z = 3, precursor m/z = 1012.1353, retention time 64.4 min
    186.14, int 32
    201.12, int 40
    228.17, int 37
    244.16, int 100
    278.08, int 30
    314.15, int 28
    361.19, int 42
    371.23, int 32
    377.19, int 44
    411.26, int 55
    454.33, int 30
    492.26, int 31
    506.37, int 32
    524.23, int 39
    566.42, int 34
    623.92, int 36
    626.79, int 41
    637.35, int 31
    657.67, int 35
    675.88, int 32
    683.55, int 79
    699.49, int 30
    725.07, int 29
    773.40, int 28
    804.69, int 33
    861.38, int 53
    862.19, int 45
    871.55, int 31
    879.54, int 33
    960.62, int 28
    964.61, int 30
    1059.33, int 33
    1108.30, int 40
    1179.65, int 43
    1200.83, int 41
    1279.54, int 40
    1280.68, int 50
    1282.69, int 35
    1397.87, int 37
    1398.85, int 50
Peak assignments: 377.19: y3+ +MVK | 492.26: y4+ +D | 411.26: y7++ +DN[+0.9840]V | 1280.68: y11+ | 773.40: y13++ +HQ | 1108.30: y20++ | 1200.83: y22++ +AN | 244.16: b3+ +GAD | 228.17: y2-H2O+
Peptide: GADINYANVDGLTALHQAC[+57.0215]IDDN[+0.9840]VDMVK with an M+1 precursor
Confidence in the match: toss-up
Other candidates: GADINYANVDGLTALHQ[+0.9840]AC[+57.0215]IDDNVDMVK with an M+1 precursor, long shot
Measured neutral mass: 3033.384 Da (M+1 peak)

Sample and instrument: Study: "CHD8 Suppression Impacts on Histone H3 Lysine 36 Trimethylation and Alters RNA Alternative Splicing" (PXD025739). Sampled organism(s): Homo sapiens. The sample: strain: iPSC-derived neural progenitor line GM8330-8; material: nuclear fraction; treatment: CHD8 immunoprecipitation (antibody NB100-60418, C-terminal); extract: co-immunoprecipitate, in-gel trypsin digest. Enzyme: trypsin. Fragment spectra were generated by HCD and measured on Orbitrap Fusion. Fragment tolerance: 0.5 m/z.